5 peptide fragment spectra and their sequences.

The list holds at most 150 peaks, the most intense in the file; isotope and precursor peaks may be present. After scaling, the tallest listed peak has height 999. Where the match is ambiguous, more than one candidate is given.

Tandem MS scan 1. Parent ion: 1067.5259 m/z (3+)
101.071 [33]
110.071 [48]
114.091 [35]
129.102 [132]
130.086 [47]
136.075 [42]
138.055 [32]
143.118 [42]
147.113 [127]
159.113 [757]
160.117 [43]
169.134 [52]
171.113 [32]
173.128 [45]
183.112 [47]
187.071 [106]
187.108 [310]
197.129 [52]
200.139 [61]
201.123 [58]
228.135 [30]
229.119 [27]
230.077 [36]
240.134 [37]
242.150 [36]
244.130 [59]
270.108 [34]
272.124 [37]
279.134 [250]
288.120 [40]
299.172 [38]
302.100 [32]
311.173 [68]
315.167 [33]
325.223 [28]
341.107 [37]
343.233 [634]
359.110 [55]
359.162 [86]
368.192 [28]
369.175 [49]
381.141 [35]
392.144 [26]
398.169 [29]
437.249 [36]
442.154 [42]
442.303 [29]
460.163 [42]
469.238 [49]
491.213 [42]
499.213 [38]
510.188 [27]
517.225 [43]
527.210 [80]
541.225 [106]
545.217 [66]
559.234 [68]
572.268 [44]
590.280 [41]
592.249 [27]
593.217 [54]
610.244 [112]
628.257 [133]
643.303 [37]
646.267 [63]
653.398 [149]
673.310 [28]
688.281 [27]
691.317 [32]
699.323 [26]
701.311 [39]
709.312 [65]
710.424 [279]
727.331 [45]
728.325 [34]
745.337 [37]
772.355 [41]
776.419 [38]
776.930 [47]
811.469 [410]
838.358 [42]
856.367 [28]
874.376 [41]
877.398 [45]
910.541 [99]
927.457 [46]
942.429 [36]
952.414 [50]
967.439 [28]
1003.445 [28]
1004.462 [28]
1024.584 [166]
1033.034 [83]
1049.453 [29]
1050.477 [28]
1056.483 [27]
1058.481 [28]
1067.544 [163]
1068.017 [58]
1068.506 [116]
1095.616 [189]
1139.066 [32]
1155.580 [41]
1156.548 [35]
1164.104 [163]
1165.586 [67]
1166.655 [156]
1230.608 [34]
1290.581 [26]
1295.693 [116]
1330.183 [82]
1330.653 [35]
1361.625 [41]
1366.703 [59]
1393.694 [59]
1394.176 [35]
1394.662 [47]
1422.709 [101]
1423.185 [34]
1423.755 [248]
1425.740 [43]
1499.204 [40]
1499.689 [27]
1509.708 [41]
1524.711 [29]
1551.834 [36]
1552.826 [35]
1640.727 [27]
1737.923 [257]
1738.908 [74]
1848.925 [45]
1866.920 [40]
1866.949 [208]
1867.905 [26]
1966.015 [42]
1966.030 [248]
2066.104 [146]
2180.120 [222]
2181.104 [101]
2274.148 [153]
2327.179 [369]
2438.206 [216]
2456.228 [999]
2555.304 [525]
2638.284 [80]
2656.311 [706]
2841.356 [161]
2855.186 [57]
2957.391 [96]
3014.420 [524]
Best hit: SVGDGETVEFDVVEGEKGAEAANVTGPGGVPVK - 0.99
Protein: Y box protein 2 (Ybx2, B2RUF0)
Protein positions: 138-170
Organism: Mus musculus
Fragment annotation:
mz,ion
129.102,y1-H2O
130.086,y1-NH3
147.113,y1
159.113,a2
160.117,a2 isotope
169.134,int. VP-CO
173.128,int. TV-CO
183.112,int. TV-H2O
187.071,int. GE
187.108,b2
197.129,int. VP
201.123,int. TV
229.119,int. VE
230.077,int. GDG
244.130,b3
270.108,int. GET-H2O
272.124,int. VGD
288.120,int. GET
302.100,int. DGE
311.173,int. PGGV
315.167,int. GEK
325.223,y3-H2O
343.233,y3
359.162,b4
392.144,int. EFD
398.169,b5-H2O
442.303,y4
491.213,int. VEFD
517.225,a6
527.210,b6-H2O
545.217,b6
628.257,b7-H2O
646.267,b7
653.398,y7
710.424,y8
727.331,b8-H2O
745.337,b8
776.419,y17++
811.469,y9
856.367,b9-H2O
874.376,b9
910.541,y10
1003.445,b10-H2O
1024.584,y11
1033.034,y22++
1095.616,y12
1155.580,y24-NH3++
1164.104,y24++
1166.655,y13
1295.693,y14
1423.755,y16
1499.204,y31-NH3++
1551.834,y17
1552.826,y17 isotope
1737.923,y19
1848.925,y20-H2O
1866.949,y20
1966.030,y21
2180.120,y23
2327.179,y24
2438.206,y25-H2O
2456.228,y25
2555.304,y26
2656.311,y27
2841.356,b30-NH3
2957.391,y30
3014.420,y31

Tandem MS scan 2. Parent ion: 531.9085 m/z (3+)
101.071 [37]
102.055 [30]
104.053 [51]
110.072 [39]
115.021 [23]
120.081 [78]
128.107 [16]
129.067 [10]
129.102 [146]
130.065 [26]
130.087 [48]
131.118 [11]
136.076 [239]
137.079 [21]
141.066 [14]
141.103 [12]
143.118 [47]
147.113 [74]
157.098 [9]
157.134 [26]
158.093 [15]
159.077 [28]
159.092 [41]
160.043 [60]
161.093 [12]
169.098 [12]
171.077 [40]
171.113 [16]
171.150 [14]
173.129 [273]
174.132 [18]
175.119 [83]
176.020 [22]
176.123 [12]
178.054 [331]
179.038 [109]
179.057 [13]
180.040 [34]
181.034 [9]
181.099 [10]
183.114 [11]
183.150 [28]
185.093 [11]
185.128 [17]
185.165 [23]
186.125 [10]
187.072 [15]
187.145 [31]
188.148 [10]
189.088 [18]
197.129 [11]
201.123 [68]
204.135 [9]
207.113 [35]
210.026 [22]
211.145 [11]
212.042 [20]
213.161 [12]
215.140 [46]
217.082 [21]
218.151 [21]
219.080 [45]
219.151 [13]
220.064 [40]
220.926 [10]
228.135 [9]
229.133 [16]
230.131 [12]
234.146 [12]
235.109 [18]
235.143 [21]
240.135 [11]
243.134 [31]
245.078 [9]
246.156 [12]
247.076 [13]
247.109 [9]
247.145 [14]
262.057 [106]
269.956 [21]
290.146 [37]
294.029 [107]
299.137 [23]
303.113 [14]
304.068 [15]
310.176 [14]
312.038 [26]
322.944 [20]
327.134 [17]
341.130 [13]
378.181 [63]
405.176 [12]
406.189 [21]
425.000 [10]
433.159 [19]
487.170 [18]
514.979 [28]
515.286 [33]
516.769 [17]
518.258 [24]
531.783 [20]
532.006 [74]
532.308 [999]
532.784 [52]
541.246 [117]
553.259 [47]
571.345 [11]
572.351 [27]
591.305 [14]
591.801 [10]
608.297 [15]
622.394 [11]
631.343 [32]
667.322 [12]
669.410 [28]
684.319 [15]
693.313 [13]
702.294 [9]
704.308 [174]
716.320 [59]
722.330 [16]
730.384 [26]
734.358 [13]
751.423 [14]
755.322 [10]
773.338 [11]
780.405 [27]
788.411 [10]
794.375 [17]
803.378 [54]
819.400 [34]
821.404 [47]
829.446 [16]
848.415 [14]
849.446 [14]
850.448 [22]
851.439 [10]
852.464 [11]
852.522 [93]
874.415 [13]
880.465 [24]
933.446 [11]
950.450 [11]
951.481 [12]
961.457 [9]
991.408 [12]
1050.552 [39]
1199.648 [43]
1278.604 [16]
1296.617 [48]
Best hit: SLTSEDSAVYYC(+57.02)AK - 0.99
Fragment annotation:
mz,ion
102.055,immonium E
129.102,y1-H2O
130.087,y1-NH3
136.076,immonium Y
137.079,immonium Y isotope
147.113,y1
173.129,a2
174.132,a2 isotope
183.114,b2-H2O
201.123,b2
218.151,y2
378.181,y3
433.159,int. TSED
541.246,y4
702.294,b7-H2O
704.308,y5
773.338,b8-H2O
803.378,y6
874.415,y7

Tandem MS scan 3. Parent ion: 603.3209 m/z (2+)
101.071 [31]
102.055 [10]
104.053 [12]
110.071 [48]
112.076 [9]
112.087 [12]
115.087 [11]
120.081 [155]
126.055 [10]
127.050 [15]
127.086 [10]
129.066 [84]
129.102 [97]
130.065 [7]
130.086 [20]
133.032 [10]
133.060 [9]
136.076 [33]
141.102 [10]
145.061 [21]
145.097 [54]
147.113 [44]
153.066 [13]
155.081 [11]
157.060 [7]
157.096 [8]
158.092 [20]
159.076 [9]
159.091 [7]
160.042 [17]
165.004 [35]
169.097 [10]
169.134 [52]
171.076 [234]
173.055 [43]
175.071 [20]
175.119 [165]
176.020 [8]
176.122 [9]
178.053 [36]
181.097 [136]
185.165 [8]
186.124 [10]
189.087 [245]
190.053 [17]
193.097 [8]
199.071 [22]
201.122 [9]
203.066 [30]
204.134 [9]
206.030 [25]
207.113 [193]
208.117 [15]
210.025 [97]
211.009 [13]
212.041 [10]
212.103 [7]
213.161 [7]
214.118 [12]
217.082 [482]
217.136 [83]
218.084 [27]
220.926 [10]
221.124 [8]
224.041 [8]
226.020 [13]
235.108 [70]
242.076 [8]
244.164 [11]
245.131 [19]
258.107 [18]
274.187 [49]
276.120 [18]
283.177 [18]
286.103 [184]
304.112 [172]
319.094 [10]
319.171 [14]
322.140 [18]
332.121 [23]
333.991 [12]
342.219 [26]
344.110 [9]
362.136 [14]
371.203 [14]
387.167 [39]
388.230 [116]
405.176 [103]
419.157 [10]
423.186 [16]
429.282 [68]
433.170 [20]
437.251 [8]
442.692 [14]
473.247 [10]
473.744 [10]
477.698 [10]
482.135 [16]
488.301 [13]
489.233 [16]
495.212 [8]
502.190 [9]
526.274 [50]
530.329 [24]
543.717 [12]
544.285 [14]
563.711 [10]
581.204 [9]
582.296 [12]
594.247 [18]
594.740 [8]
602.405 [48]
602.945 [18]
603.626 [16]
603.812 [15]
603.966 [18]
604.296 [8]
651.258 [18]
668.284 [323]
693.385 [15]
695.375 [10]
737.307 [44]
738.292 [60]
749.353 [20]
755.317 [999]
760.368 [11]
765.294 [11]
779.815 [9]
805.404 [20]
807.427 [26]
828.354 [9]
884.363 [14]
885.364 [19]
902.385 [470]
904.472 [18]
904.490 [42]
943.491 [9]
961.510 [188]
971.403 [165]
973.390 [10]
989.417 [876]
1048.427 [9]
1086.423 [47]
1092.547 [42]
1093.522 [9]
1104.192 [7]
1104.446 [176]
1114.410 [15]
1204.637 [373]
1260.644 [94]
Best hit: IMGPNYTPGKK - 0.90
Protein: Elongation factor 2 (Eef2, P58252)
Protein positions: 429-439
Organism: Mus musculus
Fragment annotation:
mz,ion
104.053,immonium M
129.102,y1-H2O
130.086,y1-NH3
136.076,immonium Y
147.113,y1
217.136,a2
245.131,b2
429.282,y4
530.329,y5
693.385,y6
807.427,y7
904.490,y8
943.491,y9-H2O
961.510,y9
1092.547,y10

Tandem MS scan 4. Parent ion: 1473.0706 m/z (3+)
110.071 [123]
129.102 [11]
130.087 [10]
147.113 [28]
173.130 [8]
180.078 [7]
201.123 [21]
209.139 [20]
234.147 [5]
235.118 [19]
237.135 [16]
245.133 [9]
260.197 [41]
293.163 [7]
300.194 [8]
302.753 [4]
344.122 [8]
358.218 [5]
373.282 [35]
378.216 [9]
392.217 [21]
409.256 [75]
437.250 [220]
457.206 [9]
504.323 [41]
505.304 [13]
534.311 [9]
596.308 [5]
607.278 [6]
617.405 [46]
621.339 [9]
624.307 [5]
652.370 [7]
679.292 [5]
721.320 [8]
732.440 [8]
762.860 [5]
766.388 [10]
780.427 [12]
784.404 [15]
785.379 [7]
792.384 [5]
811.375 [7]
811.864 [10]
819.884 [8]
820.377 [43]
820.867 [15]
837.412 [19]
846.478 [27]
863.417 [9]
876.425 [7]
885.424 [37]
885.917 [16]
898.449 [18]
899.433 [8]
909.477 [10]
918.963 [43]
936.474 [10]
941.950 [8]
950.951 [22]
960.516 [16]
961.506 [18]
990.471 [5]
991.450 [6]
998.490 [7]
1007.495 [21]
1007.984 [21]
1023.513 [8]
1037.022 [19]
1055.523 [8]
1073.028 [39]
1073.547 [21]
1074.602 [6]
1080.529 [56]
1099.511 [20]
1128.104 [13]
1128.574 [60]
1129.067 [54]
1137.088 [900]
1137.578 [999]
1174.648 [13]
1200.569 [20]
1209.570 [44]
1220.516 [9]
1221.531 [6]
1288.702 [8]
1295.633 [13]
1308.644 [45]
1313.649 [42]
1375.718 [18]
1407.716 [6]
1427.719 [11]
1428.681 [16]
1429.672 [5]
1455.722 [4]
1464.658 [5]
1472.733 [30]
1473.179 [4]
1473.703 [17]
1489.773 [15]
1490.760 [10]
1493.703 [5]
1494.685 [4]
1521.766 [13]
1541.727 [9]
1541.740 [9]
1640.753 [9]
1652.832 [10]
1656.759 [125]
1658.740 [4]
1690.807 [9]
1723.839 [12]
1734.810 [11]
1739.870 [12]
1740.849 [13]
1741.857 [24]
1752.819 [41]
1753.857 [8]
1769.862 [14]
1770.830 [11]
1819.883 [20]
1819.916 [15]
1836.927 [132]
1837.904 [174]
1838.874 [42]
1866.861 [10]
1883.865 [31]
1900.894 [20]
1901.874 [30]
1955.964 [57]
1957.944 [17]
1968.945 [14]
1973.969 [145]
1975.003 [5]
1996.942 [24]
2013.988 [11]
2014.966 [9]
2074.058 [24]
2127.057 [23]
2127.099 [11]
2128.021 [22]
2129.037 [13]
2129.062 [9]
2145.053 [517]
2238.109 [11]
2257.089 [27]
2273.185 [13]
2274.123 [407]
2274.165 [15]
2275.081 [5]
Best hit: LGEDNINVVEGNEQFISASKSIVHPSYNSNTLNNDIMLIK - 0.90
Protein: Serine protease 1 (PRSS1, P00760)
Protein positions: 73-112
Organism: Bos taurus
Fragment annotation:
mz,ion
110.071,immonium H
129.102,y1-H2O
130.087,y1-NH3
147.113,y1
173.130,int. IS-CO
201.123,int. IS
209.139,int. VH-CO
235.118,int. HP
237.135,int. VH
245.133,int. IM
260.197,y2
300.194,int. SIV
344.122,int. NND
358.218,int. IML
373.282,y3
437.250,int. SIVH
457.206,int. DNIN
504.323,y4
617.405,y5
624.307,b6-H2O
732.440,y6
837.412,b8-H2O
846.478,y7
918.963,y16++
936.474,b9-H2O
960.516,y8
1037.022,y18++
1073.028,b20++
1128.574,y20-NH3++
1129.067,y20-NH3++ isotope
1137.088,y20++
1174.648,y10
1288.702,y11
1375.718,y12
1455.722,b27-H2O++
1489.773,y13
1493.703,b14-H2O
1494.685,b14-NH3
1521.766,b28++
1640.753,b15-H2O
1652.832,y14
1658.740,b15
1723.839,y31-NH3++
1739.870,y15
1753.857,b16-H2O
1819.883,y16-NH3
1836.927,y16
1900.894,b35++
1955.964,y17-H2O
1973.969,y17
2013.988,b37-H2O++
2127.057,b20-H2O
2128.021,b20-NH3
2129.037,b20-NH3 isotope
2145.053,b20
2273.185,y20

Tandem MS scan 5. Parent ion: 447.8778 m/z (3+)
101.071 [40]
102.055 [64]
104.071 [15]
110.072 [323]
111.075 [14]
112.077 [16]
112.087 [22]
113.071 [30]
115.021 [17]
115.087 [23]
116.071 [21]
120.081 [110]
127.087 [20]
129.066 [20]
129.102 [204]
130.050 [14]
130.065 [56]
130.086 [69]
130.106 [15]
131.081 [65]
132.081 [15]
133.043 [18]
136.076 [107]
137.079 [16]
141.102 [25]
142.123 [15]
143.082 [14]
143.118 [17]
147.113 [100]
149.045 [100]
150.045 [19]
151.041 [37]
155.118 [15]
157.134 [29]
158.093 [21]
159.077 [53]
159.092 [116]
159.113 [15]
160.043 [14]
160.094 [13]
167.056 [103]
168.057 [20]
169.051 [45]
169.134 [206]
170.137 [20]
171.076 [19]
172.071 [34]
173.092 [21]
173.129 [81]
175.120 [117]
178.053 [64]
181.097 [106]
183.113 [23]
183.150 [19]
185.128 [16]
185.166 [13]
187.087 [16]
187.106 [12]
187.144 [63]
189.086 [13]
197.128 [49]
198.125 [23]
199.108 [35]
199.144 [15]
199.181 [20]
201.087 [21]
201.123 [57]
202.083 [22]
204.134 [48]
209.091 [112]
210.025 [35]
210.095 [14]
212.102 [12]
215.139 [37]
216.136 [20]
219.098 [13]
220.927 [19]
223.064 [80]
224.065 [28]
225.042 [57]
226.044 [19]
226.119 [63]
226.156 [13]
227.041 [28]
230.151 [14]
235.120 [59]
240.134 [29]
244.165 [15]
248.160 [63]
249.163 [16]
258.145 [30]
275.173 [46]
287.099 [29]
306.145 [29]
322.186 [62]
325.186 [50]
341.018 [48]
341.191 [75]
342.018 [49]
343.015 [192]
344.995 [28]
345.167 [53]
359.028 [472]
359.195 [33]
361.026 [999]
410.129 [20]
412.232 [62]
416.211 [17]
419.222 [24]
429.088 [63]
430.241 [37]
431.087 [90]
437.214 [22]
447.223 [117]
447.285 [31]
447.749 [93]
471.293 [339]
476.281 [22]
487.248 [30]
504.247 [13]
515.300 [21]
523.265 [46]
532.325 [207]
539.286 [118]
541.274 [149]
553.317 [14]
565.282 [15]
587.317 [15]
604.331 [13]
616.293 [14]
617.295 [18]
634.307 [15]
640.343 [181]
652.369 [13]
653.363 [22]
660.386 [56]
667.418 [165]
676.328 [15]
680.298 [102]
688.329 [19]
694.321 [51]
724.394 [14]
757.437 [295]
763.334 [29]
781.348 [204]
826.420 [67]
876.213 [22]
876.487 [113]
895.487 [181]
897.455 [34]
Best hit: ASNGDAWVEAHGK - 0.99
Protein: Stress-70 protein, mitochondrial (Hspa9, P38647)
Protein positions: 147-159
Organism: Mus musculus
Fragment annotation:
mz,ion
102.055,immonium E
110.072,immonium H
111.075,immonium H isotope
129.102,y1-H2O
130.086,y1-NH3
131.081,a2
147.113,y1
159.077,b2
159.092,immonium W
160.094,immonium W isotope
187.106,y2-NH3
204.134,y2
341.191,y3
412.232,y4
523.265,y5-H2O
541.274,y5
640.343,y6
826.420,y7
897.455,y8

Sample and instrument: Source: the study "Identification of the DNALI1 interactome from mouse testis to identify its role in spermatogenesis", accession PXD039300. Source organism: Mus musculus. Peptides were generated by digestion with trypsin. Multiply charged fragments may be listed at their singly charged m/z, since the data were charge-deconvoluted.